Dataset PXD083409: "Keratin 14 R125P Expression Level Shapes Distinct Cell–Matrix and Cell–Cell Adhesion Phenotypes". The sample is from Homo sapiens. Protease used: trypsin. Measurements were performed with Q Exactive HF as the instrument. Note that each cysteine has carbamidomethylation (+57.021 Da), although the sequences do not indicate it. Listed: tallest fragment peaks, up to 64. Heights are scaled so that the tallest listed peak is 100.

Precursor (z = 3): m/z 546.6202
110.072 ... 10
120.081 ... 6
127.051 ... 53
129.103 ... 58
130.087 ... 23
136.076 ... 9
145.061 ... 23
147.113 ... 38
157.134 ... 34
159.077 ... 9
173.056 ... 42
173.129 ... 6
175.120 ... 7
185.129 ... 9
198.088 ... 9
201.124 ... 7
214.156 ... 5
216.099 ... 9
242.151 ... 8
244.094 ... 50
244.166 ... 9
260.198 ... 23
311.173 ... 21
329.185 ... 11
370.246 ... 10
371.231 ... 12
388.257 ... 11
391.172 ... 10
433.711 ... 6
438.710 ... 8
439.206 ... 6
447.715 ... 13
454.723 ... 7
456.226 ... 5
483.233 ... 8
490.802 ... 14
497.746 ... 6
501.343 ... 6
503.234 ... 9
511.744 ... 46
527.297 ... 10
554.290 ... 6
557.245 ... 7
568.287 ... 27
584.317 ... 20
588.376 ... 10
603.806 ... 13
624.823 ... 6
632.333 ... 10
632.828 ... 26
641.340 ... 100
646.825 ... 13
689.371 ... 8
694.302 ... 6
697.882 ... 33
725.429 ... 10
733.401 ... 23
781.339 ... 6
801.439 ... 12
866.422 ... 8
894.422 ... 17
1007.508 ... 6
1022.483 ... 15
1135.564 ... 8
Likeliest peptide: GDAINNGRDHSIQIK - very strong
Elemental formula: C67H112N24O24; Calculated mass: 1636.8281 Da; Precursor error: +6.5 ppm; Protein match: Laminin subunit alpha-3 (LAMA3, Q16787); Protein positions: 2671-2685; Organism: Homo sapiens; Precursor neutral mass: 1636.839 Da; Termini: one end was not made by the enzyme; Stretches of unproven order: G1-D2, G7-D9
Identified fragments: 641.340 = y11 2+, 129.103 = y1-H2O, 244.094 = b3, 173.056 = b2, 147.113 = y1, 157.134 = int AI-CO, 697.882 = y12 2+, 632.828 = y11-NH3 2+, 145.061 = a2, 130.087 = y1-NH3, 260.198 = y2, 733.401 = y13 2+, 311.173 = int SIQ-H2O, 584.317 = y10 2+, 371.231 = y3-NH3, 388.257 = y3, 329.185 = int SIQ, 110.072 = imm(H), 632.333 = y11-H2O 2+, 588.376 = y5, 527.297 = y9 2+, 370.246 = y3-H2O, 725.429 = y6, 216.099 = a3, 185.129 = int AI, 689.371 = y12-NH3 2+, 242.151 = int IQ, 201.124 = int SI, 501.343 = y4, 173.129 = int SI-CO, 214.156 = int IQ-CO